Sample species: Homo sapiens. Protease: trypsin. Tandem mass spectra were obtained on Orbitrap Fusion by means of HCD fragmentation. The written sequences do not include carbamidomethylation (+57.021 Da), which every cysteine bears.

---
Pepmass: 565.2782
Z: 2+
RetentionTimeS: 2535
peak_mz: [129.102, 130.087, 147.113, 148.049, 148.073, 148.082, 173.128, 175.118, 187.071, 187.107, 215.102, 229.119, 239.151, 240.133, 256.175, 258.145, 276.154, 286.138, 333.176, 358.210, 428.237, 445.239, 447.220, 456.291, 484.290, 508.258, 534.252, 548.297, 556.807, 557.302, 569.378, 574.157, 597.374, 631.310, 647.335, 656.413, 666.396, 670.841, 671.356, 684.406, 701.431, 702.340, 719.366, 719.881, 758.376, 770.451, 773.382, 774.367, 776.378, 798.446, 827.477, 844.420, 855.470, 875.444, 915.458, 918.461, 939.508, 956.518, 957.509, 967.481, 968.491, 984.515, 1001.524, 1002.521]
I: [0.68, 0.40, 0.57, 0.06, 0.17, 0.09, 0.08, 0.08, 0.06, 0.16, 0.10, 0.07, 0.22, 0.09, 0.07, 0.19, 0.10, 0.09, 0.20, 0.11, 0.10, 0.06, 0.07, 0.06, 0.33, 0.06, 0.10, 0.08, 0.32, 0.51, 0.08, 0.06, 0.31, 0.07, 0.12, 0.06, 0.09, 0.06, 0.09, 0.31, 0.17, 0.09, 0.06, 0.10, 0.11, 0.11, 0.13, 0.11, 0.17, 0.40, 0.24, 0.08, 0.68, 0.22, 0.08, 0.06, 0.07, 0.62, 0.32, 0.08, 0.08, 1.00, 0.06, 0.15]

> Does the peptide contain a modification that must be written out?
No.

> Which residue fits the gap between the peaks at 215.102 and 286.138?
The spacing of 71.036 matches alanine (A), whose residue mass is 71.037.

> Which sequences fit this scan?
DVAAAAADSPNK
Confidence in the match: 99%
Could also be: none

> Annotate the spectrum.
y1-H2O (129.102), y1 (147.113), y1-NH3 (130.087), a3 (258.145), a2 (187.107), y8 (773.382), y3 (358.210), b2 (215.102), y7 (702.340), b3 (286.138), y9 (844.420), y10 (915.458), y6 (631.310), y4 (445.239)